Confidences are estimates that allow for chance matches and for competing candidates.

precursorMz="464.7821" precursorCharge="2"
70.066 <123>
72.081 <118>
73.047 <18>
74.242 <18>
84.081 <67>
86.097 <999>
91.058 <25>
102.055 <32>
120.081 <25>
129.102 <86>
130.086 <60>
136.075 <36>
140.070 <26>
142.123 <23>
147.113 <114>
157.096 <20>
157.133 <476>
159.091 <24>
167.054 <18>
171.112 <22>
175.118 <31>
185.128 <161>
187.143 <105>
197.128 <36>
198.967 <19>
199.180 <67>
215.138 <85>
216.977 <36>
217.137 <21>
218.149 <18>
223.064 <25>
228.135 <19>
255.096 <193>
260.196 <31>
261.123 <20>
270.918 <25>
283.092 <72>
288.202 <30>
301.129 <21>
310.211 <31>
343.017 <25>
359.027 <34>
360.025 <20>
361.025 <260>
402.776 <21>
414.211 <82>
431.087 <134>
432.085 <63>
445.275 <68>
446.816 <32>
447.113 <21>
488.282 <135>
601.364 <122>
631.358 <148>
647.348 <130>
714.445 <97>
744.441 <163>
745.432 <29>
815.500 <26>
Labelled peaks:
- 147.113: y1 +K
- 218.149: y2 +A
- 445.275: y4 +NL
- 631.358: y5 +W
- 744.441: y6 +I
- 185.128: b2 +AI
- 129.102: y1-H2O
- 130.086: y1-NH3
- 157.133: a2
- 228.135: int(NL)
- 301.129: int(WN)
- 414.211: int(IWN)
- 84.081: Imm-K-NH3
- 86.097: Imm-L/I
- 159.091: Imm-W
Assignment: AIIWNLAK (prob. 90%)
Modifications: none
Elemental formula: C45H73N11O10
Monoisotopic mass: 927.5542 Da
Share of listed intensity explained: 50%
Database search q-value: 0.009
Source protein: Maintenance of telomere capping protein 5 (MTC5, Q03897)
Organism: Saccharomyces cerevisiae
Precursor neutral mass: 927.550 Da

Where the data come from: Species sampled: Saccharomyces cerevisiae. Sample details: strain: BY4741; material: cells; genotype: NAT3-protein A tagged; treatment: bait Nat3p (NatB); extract: IgG affinity purification of translating ribosomes (sel-TRAP). Enzymatic digestion was performed using trypsin. Mass spectrometer: Q Exactive. Fragmentation method: HCD.